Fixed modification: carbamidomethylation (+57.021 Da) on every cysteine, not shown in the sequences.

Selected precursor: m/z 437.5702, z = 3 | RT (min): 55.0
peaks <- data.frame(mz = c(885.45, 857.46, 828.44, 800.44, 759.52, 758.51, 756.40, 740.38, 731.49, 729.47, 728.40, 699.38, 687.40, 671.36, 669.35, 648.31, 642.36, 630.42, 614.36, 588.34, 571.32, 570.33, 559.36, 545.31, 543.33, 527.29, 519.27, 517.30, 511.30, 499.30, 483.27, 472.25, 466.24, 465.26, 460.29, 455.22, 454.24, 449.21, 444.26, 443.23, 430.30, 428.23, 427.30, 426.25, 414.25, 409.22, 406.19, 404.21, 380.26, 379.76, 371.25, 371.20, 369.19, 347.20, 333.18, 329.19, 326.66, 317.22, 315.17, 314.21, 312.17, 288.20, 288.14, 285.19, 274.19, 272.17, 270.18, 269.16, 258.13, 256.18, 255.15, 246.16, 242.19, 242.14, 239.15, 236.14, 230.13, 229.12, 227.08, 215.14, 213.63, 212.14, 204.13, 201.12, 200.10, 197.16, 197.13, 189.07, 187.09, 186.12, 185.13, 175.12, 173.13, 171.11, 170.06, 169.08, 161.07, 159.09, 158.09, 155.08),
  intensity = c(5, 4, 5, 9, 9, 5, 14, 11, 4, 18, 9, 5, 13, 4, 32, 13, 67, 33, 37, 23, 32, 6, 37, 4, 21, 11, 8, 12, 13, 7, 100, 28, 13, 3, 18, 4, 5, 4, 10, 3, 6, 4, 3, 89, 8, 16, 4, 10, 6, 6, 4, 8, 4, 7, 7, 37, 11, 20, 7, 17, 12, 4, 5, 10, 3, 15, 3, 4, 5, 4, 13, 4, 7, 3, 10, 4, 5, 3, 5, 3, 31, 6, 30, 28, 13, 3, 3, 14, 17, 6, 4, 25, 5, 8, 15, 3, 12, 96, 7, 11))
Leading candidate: VRDTVAWGPGPR
Assignment confidence: high
Modified residues: none
Molecular formula: C58H91N19O16
Calculated monoisotopic mass: 1309.6891 Da
Error: -0.3 ppm
Share of listed intensity explained: 59%
Backbone bonds with an ion: 10 of 11
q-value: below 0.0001
Protein match: ATPase, MoxR family (SPO0139, Q5LWU6)
Measured neutral mass: 1309.689 Da
Peak identities: y5 (483.27); imm. W (159.09); y4 (426.25); b6 (642.36); a6 (614.36); y3 (329.19); y6 (669.35); b5 (571.32); y4(2+) (213.63); b4 (472.25); internal TV (201.12); y1 (175.12); a5 (543.33); y4-NH3 (409.22); y2 (272.17); y5-NH3 (466.24); y2-NH3 (255.15); y3-NH3 (312.17); internal GP (155.08); y6-NH3(2+) (326.66); y7 (740.38); b2-NH3 (239.15); a4 (444.26); a7 (800.44); internal VA (171.11); b3 (371.20); y1-NH3 (158.09); b8 (885.45); b4-H2O (454.24); internal AW-CO (230.13); b7 (828.44); internal TV-CO (173.13); internal AW (258.13); b4-NH3 (455.22); b2 (256.18); a8 (857.46); b8(2+) (443.23); y5(2+) (242.14)

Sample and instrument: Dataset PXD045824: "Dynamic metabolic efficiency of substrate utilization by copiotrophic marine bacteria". Organisms in this study: Alteromonas macleodii and Ruegeria pomeroyi DSS-3. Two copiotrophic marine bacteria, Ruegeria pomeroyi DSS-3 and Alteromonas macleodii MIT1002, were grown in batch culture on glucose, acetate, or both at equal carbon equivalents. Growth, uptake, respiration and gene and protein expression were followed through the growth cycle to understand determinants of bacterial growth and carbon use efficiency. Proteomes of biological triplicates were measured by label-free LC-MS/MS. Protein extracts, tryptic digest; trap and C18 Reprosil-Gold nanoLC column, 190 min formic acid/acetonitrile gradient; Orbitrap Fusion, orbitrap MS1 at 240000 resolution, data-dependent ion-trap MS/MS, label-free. Recorded for this sample: strain: DSS-3; material: cells; medium: glucose + acetate. The digest was prepared with trypsin. Instrument: Orbitrap Fusion.